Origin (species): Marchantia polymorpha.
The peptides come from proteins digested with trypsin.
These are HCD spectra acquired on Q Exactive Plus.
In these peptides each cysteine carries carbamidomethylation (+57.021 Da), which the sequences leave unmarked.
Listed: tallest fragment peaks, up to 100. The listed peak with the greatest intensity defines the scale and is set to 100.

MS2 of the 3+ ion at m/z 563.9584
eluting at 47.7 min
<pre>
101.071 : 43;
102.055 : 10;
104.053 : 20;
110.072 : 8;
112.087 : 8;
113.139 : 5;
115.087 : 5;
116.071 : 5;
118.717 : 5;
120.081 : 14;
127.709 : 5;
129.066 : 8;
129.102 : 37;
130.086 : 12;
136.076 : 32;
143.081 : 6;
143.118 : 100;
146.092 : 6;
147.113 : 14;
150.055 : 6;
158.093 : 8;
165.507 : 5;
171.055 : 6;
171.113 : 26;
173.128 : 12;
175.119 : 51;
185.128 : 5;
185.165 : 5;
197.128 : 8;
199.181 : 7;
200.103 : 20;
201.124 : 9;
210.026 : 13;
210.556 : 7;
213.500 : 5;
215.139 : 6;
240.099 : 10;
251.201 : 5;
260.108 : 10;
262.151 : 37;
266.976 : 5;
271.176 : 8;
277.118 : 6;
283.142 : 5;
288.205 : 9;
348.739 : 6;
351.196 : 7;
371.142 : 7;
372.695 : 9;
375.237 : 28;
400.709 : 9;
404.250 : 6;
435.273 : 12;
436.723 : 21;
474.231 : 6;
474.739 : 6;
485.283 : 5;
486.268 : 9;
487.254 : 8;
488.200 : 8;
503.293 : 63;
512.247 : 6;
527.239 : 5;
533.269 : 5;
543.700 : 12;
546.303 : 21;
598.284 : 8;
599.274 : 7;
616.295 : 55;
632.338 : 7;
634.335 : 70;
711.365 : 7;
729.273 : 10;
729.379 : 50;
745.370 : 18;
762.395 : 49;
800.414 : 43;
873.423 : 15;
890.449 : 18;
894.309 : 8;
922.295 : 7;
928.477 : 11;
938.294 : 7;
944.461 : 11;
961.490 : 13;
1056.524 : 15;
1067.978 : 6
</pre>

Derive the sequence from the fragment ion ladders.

The precursor, m/z 563.9584 with charge state 3+, has neutral mass 1688.853 Da.

Beginning at water plus a proton (19.018), read the y ions from the C-terminus:
y1 175.119: +156.101 = R
y2 262.151: +87.032 = S
y3 375.237: +113.086 = L/I
y4 503.293: +128.056 = Q
y5 634.335: +131.042 = M
y6 762.395: +128.060 = Q
y7 890.449: +128.054 = Q
y8 961.490: +71.041 = A
Beyond the last y ion, up to the whole peptide (MH+): 728.37 = a gap, not read here

b series, read from the N-terminus, beginning at a proton (1.007):
b? 487.254: +486.247 = a gap, not read here
b? 616.295: +129.041 = E
b? 729.379: +113.084 = L/I
b? 800.414: +71.035 = A
b? 928.477: +128.063 = Q
b? 1056.524: +128.047 = Q

So far the sequence reads <gap 486.247>ELAQQMQLSR, with masses in place of the unread parts. Each L may be isoleucine.

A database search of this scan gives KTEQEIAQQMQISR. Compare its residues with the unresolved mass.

Gap 486.247 -> KTEQ (486.244)
Peptide mass: 1688.852 Da (calculated).

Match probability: 99%
Fragment ions: immonium Q = 101.071 | immonium E = 102.055 | immonium M = 104.053 | immonium R-NH3 = 112.087 | y1-NH3 = 158.093 | IS-CO internal = 173.128 | y1 = 175.119 | IA internal = 185.128 | AQ internal = 200.103 | IS internal = 201.124 | QM internal = 260.108 | y2 = 262.151 | y6-H2O 2+ = 372.695 | y3 = 375.237 | b7 2+ = 400.709 | y7-H2O 2+ = 436.723 | y4-H2O = 485.283 | y4-NH3 = 486.268 | b4 = 487.254 | TEQE internal = 488.200 | y4 = 503.293 | b5-H2O = 598.284 | b5-NH3 = 599.274 | b5 = 616.295 | y5 = 634.335 | b6-H2O = 711.365 | b6 = 729.379 | y6-NH3 = 745.370 | y6 = 762.395 | b7 = 800.414 | y7-NH3 = 873.423 | y7 = 890.449 | b8 = 928.477 | y8-NH3 = 944.461 | y8 = 961.490 | b9 = 1056.524